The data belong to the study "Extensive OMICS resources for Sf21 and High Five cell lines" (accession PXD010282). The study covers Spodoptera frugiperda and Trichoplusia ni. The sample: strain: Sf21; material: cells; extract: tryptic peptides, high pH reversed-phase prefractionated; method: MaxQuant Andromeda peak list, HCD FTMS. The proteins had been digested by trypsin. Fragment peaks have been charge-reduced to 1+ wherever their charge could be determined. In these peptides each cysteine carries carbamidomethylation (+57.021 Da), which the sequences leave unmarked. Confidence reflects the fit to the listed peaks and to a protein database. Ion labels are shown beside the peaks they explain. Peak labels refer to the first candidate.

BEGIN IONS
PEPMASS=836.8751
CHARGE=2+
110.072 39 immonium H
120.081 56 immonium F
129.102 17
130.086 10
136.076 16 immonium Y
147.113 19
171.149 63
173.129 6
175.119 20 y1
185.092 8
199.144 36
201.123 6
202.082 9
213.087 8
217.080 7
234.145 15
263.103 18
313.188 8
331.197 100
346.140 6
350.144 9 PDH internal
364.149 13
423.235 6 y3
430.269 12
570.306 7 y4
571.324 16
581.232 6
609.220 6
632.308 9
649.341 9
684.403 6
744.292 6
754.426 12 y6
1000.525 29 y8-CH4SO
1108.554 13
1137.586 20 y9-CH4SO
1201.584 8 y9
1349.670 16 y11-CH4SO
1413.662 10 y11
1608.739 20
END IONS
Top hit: DGSPDHYM(ox)ALFTFR (very strong)
Formula: C75H105N19O23S
Observed mass: 1671.736 Da
Residues the ladder does not order: D1-S3, P4-D5, H6-M8, A9-L10, T12-F13